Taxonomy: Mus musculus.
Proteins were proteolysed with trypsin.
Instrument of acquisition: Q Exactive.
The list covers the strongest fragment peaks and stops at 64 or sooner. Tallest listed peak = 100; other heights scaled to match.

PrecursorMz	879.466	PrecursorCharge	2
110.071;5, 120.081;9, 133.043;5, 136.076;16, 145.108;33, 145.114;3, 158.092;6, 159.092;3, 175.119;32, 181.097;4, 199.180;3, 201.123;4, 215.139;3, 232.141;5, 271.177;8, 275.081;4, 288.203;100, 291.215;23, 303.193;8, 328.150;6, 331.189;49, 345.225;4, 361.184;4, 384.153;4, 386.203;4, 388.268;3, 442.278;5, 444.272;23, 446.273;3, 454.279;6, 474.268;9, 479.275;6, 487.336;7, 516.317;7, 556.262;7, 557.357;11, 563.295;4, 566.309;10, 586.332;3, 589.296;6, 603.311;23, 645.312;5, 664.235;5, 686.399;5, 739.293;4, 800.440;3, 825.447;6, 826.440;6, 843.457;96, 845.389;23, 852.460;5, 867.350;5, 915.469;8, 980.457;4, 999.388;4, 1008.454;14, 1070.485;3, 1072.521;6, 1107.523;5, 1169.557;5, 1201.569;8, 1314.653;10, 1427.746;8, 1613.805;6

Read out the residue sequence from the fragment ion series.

The 2+ precursor ion, m/z 879.466, has neutral mass 1756.917 Da.

We read the y series from the C-terminus, starting from water plus a proton (19.018):
y1 175.119: +156.101 = R
y2 288.203: +113.084 = L/I
y4 516.317: +228.114 = a gap consistent with D + L/I, or E + V
y? 843.457: +327.140 = an open gap
y? 1072.521: +229.064 = a gap consistent with D + N
y? 1201.569: +129.048 = E
y? 1314.653: +113.084 = L/I
y? 1427.746: +113.093 = L/I
Step from the last y ion to MH+: 330.18 = W with the terminal +144.10

b series, reading in from the N-terminus, initial value a proton (1.007):
b1 331.189: +330.182 = W with the terminal +144.10
b2 444.272: +113.083 = L/I
b3 557.357: +113.085 = L/I
b4 686.399: +129.042 = E
b5 800.440: +114.041 = N
b6 915.469: +115.029 = D

Reading, N- to C-terminus: [iTRAQ4plex]-WLLEND<gap 327.140><gap 228.114>LR (unresolved stretches are given as masses). I and L are not distinguished.

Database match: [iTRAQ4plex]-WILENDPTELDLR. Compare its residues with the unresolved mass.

327.140 Da is PTE, whose residues add up to 327.143.
228.114 Da is LD, whose residues add up to 228.111.
Its calculated mass is 1756.912 Da, and the precursor gives 1756.917.

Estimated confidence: 99%
Matched peaks: 145.108 tag ion | 158.092 y1-NH3 | 159.092 imm(W) | 175.119 y1 | 271.177 y2-NH3 | 288.203 y2 | 303.193 a1 | 328.150 PTE internal | 331.189 b1 | 386.203 y3-NH3 | 444.272 b2 | 516.317 y4 | 556.262 PTELD internal | 557.357 b3 | 686.399 b4 | 800.440 b5 | 825.447 y7-H2O | 843.457 y7 | 915.469 b6 | 1072.521 y9 | 1201.569 y10 | 1314.653 y11 | 1427.746 y12